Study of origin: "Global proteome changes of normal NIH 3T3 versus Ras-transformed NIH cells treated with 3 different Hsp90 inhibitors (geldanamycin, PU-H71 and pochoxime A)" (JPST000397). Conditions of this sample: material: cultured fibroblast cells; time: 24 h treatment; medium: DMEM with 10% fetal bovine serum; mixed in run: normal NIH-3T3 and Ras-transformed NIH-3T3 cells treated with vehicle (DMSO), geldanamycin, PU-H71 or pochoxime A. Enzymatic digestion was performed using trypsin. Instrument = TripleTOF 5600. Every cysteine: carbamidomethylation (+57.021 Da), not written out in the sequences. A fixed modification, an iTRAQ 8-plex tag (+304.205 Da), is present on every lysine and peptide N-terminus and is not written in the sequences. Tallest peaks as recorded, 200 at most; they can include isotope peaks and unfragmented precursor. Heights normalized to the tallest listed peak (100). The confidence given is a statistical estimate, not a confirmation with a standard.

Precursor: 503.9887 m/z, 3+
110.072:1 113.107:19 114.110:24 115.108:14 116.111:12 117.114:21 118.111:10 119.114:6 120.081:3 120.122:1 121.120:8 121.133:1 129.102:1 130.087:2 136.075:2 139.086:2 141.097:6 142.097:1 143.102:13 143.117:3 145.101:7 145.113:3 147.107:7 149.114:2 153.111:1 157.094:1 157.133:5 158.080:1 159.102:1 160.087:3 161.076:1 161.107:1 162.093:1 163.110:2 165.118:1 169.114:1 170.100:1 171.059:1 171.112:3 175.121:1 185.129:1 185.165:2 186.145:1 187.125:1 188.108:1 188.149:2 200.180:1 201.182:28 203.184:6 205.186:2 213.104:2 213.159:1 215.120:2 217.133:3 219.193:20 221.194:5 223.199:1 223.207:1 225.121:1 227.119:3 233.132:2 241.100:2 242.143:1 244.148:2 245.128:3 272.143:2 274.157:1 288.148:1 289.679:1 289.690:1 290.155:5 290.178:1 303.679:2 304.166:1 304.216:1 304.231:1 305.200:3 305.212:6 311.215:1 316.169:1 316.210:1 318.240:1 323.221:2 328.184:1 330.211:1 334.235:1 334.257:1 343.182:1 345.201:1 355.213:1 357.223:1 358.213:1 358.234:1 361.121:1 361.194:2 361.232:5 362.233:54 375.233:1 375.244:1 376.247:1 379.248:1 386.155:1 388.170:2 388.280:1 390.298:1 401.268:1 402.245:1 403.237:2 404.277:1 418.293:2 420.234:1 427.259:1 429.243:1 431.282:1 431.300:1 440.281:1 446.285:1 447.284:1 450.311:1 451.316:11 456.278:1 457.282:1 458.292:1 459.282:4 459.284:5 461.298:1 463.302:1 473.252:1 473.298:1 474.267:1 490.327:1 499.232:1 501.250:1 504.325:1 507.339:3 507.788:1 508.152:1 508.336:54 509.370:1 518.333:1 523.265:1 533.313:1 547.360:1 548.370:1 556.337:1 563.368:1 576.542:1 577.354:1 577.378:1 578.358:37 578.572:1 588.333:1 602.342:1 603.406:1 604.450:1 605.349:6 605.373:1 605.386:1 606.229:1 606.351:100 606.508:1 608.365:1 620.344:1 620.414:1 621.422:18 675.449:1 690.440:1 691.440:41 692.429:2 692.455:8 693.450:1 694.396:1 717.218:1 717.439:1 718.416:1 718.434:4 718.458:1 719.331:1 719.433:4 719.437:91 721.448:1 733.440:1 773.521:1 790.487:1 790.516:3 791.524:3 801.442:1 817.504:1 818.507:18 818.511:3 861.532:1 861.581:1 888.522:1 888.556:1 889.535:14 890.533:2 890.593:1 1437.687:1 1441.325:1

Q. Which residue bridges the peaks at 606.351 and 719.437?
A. Gap of 113.086 observed, consistent with residue mass 113.084 for leucine or isoleucine (L/I).

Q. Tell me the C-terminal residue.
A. K = lysine.

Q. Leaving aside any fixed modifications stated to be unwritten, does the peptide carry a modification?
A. No, there is none to report.

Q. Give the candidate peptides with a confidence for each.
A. {"GPFLVALGK": "confident"}

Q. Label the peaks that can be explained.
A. 606.351 -> b3, 719.437 -> b4, 508.336 -> y2, 362.233 -> b1, 691.440 -> a4, 578.358 -> a3, 114.110 -> reporter, 117.114 -> reporter, 113.107 -> reporter, 818.507 -> b5, 621.422 -> y3, 889.535 -> b6, 115.108 -> reporter, 116.111 -> reporter, 451.316 -> y1, 118.111 -> reporter, 692.455 -> y4, 121.120 -> reporter, 305.212 -> tag ion, 119.114 -> reporter, 157.133 -> int. AL-CO, 459.284 -> b2, 171.112 -> int. VA, 791.524 -> y5, 143.117 -> int. VA-CO, 245.128 -> int. PF, 217.133 -> int. PF-CO, 185.165 -> int. LV-CO, 890.533 -> b6+i, 185.129 -> int. AL, 213.159 -> int. LV, 120.122 -> reporter, 490.327 -> y2-H2O, 311.215 -> y3^2, 358.213 -> int. PFL, 603.406 -> y3-H2O, 334.235 -> a1, 588.333 -> b3-H2O

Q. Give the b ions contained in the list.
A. b1, b2, b3, b4, b5 and b6.

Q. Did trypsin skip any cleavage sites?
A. None were missed.